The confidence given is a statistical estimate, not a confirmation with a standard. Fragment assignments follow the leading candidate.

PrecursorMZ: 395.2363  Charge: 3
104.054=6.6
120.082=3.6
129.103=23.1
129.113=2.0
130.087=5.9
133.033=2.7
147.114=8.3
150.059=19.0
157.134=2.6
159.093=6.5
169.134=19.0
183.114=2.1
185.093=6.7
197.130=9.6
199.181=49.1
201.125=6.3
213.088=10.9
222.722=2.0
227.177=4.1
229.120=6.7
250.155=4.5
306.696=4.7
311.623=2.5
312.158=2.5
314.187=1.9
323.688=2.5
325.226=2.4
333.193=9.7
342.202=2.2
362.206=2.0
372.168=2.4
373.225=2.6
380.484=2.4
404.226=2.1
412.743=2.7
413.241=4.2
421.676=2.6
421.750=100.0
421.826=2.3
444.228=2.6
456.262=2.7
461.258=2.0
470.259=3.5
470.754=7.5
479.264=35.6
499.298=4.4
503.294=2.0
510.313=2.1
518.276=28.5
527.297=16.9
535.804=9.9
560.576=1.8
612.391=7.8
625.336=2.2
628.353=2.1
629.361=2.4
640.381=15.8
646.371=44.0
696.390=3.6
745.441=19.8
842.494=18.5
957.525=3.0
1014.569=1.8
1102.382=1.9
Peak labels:
| m/z | ion |
|---|---|
| 147.11 | y1 +K |
| 333.19 | y2 +W |
| 461.26 | y3 +Q |
| 518.28 | y4 +G |
| 646.37 | y5 +K |
| 323.69 | y5^2 |
| 745.44 | y6 +V |
| 373.23 | y6^2 |
| 842.49 | y7 +P |
| 421.75 | y7^2 |
| 957.53 | y8 +D |
| 479.26 | y8^2 |
| 535.80 | y9^2 +I |
| 227.18 | b2 +LI |
| 342.20 | b3 +D |
| 129.10 | y1-H2O |
| 130.09 | y1-NH3 |
| 444.23 | y3-NH3 |
| 413.24 | y7-NH3^2 |
| 470.26 | y8-H2O^2 |
| 470.75 | y8-NH3^2 |
| 527.30 | y9-NH3^2 |
| 199.18 | a2 |
| 169.13 | internal-PV-CO |
| 185.09 | internal-DP-CO |
| 197.13 | internal-PV |
| 201.13 | internal-ID-CO |
| 213.09 | internal-DP |
| 229.12 | internal-ID |
| 312.16 | internal-DPV |
| 314.19 | internal-KGQ |
| 325.23 | internal-PVK |
| 372.17 | internal-GQW |
| 696.39 | internal-PVKGQW |
| 159.09 | immonium W |
Peptide call: LIDPVKGQWK - 0.99
Modifications: none
Elemental formula: C56H90N14O14
Theoretical neutral mass: 1182.6761 Da
Share of listed intensity explained: 81%
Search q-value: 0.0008
Precursor neutral mass: 1182.687 Da
Specificity: one end was not made by the enzyme
Residues whose order the peaks leave open: none

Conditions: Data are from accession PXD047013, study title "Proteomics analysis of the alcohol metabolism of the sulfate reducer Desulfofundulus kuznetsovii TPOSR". Sample source (organism): Desulfofundulus sp. TPOSR. Sample details: strain: TPOSR (DSM 110707); genome: GCF_011393055.1; material: cells; treatment: methanol (20 mM) as electron donor; time: mid-exponential phase. Digestion: trypsin. The spectra come from Orbitrap Exploris 480, and fragmentation was by HCD.